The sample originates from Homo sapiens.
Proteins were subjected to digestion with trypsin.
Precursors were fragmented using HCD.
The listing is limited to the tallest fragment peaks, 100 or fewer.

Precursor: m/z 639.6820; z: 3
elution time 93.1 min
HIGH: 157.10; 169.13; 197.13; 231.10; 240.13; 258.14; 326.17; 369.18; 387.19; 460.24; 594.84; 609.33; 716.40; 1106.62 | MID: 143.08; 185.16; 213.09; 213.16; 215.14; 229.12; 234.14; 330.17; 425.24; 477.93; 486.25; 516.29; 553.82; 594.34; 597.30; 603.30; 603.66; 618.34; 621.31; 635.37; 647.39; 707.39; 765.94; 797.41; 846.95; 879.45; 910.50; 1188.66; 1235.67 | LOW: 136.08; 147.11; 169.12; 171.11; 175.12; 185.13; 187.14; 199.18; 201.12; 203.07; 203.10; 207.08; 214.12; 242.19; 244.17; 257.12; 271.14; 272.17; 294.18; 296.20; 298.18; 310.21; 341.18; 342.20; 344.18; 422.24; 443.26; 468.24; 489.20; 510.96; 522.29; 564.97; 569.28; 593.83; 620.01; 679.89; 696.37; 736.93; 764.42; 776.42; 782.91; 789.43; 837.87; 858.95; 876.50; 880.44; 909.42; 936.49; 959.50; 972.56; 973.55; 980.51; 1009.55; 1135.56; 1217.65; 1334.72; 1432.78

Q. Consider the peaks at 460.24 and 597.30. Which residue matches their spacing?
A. The gap comes to 137.06. The residue that fits is histidine (H), residue mass 137.06.

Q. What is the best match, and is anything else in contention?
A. {"[+43.0058]-LTEVPVEPVLTVHPESK": "very strong"}

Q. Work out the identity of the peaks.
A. y(1) = 147.11; b(1) = 157.10; internal VP-CO = 169.13; internal VL-CO = 185.16; internal LT-CO = 187.14; internal VP = 197.13; internal TV = 201.12; internal TE-CO = 203.10; internal TE-H2O = 213.09; internal VL = 213.16; internal LT = 215.14; internal EV = 229.12; internal TE = 231.10; y(2) = 234.14; b(2)-H2O = 240.13; b(2) = 258.14; internal VPV = 296.20; internal PVL = 310.21; internal EVP = 326.17; internal TEV = 330.17; b(3)-H2O = 369.18; b(3) = 387.19; internal EVPV = 425.24; y(4) = 460.24; b(4)-H2O = 468.24; b(4) = 486.25; y(14)+++ = 510.96; internal PVEPV = 522.29; y(10)++ = 553.82; y(5) = 597.30; y(11)-H2O++ = 609.33; y(11)++ = 618.34; internal PVEPVL = 635.37; internal PVLTVH = 647.39; y(6) = 696.37; y(13)-H2O++ = 707.39; y(13)++ = 716.40; y(14)++ = 765.94; y(7) = 797.41; y(8) = 910.50; y(10) = 1106.62; y(11)-H2O = 1217.65; y(11) = 1235.67; y(12) = 1334.72